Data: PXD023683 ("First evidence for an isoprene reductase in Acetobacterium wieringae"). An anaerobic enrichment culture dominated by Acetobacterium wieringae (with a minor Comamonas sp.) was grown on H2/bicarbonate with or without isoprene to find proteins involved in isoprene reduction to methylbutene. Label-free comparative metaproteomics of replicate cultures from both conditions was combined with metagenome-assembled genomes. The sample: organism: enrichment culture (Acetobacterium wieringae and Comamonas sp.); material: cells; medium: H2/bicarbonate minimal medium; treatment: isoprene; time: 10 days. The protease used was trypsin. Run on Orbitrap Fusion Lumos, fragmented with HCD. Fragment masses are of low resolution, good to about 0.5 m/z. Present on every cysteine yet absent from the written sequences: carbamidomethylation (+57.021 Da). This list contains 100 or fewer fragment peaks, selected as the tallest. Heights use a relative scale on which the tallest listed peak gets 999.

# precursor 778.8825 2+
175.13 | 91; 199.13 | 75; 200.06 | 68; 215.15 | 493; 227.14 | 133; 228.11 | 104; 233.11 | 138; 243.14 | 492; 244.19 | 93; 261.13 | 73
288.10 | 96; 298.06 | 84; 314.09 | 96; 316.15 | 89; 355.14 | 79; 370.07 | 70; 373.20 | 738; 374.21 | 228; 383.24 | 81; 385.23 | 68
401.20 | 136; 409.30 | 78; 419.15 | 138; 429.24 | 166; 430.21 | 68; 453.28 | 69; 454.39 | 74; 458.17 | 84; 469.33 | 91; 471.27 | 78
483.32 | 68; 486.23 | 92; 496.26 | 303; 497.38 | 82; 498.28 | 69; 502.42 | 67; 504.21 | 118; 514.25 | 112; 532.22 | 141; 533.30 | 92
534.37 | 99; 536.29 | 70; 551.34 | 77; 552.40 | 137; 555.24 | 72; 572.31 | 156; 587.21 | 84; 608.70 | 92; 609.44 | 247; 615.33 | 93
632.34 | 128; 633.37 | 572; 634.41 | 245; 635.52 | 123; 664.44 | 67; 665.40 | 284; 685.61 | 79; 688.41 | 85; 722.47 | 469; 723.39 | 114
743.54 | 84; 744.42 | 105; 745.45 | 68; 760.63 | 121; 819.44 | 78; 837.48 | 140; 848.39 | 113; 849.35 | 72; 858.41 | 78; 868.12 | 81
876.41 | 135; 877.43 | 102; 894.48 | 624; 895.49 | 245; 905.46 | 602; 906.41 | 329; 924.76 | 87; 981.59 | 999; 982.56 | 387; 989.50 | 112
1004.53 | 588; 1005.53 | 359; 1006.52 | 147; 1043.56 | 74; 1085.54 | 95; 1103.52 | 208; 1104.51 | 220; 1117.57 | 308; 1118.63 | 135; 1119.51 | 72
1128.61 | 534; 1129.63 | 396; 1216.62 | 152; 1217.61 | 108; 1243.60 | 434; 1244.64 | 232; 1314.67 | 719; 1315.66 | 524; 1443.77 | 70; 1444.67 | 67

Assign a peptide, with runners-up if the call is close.
LEADFSGDLLSAYR
Conf.: 99%

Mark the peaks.
* 981.59 = y9
* 1314.67 = y12
* 894.48 = y8
* 1128.61 = y10
* 1315.66 = y12 M+1
* 215.15 = a2
* 243.14 = b2
* 722.47 = y6
* 1243.60 = y11
* 1129.63 = y10 M+1
* 982.56 = y9 M+1
* 496.26 = y4
* 609.44 = y5
* 895.49 = y8 M+1
* 1244.64 = y11 M+1
* 429.24 = b4
* 837.48 = y7
* 401.20 = a4
* 723.39 = y6 M+1
* 314.09 = b3
* 175.13 = y1
* 497.38 = y4 M+1
* 409.30 = y3
* 819.44 = y7-H2O
* 1043.56 = b10-H2O
* 1443.77 = y13
* 1444.67 = y13 M+1

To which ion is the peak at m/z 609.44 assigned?
Identity of m/z 609.44: y5 - the last 5 residues (LSAYR), charge 1+.

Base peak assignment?
The annotation at m/z 981.59 is y9, which stands for the last 9 residues (SGDLLSAYR), charge 1+.

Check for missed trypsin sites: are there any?
No missed cleavages.